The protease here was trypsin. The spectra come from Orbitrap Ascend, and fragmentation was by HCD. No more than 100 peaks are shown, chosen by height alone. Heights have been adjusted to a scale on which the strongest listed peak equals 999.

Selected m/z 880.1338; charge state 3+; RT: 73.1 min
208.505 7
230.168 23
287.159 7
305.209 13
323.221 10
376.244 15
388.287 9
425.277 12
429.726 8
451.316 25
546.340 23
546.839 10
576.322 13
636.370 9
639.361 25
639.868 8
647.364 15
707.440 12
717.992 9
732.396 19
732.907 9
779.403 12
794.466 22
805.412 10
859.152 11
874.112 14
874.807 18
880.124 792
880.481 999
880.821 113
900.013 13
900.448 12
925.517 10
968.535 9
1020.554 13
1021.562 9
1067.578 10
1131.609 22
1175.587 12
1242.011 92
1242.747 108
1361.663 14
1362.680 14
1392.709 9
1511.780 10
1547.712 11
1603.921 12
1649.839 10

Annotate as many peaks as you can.
451.316 -> y1 +K[+304.2071]; 425.277 -> y4++ +ERL; 546.340 -> y6++ +LE; 639.361 -> y8++ +AD; 732.396 -> y10++ +AD; 1649.839 -> y12 +AD; 1067.578 -> y18++; 376.244 -> b1 +[+304.2071]-A; 576.322 -> b3 +EA; 647.364 -> b4 +A; 805.412 -> b6 +AS; 1175.587 -> b10; 1361.663 -> b12 +AD; 1547.712 -> b14 +AD; 305.209 -> tag ion; 546.839 -> y6++ isotope; 639.868 -> y8++ isotope

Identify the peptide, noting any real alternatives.
[+304.2071]-AEAAASALADADADLEERLK[+304.2071] - 99%